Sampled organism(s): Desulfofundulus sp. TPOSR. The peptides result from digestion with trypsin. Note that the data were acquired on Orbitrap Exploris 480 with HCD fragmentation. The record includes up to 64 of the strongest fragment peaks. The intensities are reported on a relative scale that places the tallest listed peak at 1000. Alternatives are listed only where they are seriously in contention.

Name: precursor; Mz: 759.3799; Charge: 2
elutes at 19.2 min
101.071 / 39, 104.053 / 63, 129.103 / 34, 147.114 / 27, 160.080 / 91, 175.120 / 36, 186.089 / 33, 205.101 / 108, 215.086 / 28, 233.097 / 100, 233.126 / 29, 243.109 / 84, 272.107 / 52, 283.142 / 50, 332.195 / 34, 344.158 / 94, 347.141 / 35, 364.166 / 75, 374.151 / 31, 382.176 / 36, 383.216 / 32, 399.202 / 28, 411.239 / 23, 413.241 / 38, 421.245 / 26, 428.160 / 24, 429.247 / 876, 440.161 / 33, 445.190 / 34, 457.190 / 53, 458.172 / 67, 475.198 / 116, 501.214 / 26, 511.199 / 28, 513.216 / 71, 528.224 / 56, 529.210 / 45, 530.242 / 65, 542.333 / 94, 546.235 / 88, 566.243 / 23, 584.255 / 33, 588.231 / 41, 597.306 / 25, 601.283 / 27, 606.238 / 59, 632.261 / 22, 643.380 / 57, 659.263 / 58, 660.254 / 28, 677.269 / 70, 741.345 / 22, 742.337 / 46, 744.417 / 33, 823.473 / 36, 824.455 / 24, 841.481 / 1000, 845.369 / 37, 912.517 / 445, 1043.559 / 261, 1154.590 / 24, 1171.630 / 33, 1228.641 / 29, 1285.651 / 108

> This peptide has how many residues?
It has 15 residues.

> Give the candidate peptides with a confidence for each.
MTGGQMAPTTLPGQK
ID confidence: 0.99

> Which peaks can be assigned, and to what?
101.071 imm Q | 104.053 imm M | 129.103 y1-H2O+ | 147.114 y1+ | 186.089 int(GQ) | 205.101 a2+ | 215.086 b2-H2O+ | 233.097 b2+ | 243.109 int(GGQ) | 272.107 b3-H2O+ | 283.142 int(PGQ) | 332.195 y3+ | 344.158 int(TGGQ) | 347.141 b4+ | 374.151 int(GGQM) | 411.239 y4-H2O+ | 413.241 int(PTTL) | 421.245 y8++ | 429.247 y4+ | 457.190 b5-H2O+ | 458.172 b5-NH3+ | 475.198 b5+ | 542.333 y5+ | 588.231 b6-H2O+ | 606.238 b6+ | 643.380 y6+ | 659.263 b7-H2O+ | 660.254 b7-NH3+ | 677.269 b7+ | 744.417 y7+ | 823.473 y8-H2O+ | 824.455 y8-NH3+ | 841.481 y8+ | 912.517 y9+ | 1043.559 y10+ | 1154.590 y11-NH3+ | 1171.630 y11+ | 1228.641 y12+ | 1285.651 y13+

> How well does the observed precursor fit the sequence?
Calculated m/z: 759.3762; error: +4.9 ppm.

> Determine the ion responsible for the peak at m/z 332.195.
You are looking at y3+ at m/z 332.195, which corresponds to the last 3 residues (GQK), charge 1+.

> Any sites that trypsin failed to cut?
Zero missed sites.

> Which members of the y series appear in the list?
y1, y3, y4, y5, y6, y7, y8, y9, y10, y11, y12 and y13.